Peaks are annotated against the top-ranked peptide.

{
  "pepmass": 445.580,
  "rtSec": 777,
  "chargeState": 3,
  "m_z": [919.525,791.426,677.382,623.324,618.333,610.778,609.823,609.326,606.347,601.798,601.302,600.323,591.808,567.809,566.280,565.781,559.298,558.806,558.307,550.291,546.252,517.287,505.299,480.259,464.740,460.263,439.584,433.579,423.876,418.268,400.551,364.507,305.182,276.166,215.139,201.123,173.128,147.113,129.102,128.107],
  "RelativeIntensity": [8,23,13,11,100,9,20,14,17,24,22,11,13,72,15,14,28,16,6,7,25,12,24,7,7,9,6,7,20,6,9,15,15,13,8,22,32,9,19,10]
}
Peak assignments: y1 +K = 147.11, y3 +SA = 305.18, y4 +I = 418.27, y5 +S = 505.30, y6 +T = 606.35, y7 +A = 677.38, y8 +N = 791.43, y9 +K = 919.53, y9^2 = 460.26, y10^2 +N = 517.29, y11^2 +T = 567.81, y12^2 +T = 618.33, b2 +VT = 201.12, b11^2 = 559.30, y1-18 = 129.10, y11-18^2 = 558.81, y12-18^2 = 609.33, y12-17^2 = 609.82, b11-18^2 = 550.29, a2 = 173.13
Possible identities: {"VTTNKNATSISAK": "99%"}
Modifications: none
Formula: C55H99N17O21
Calculated monoisotopic mass: 1333.7201 Da
Matched intensity: 65%
Precursor neutral mass: 1333.718 Da

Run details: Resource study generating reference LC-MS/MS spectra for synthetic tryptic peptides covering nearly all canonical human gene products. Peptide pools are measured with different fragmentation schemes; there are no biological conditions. Sample details: run type: standard. The data were collected using HCD fragmentation. Sample: chemically synthesised peptides.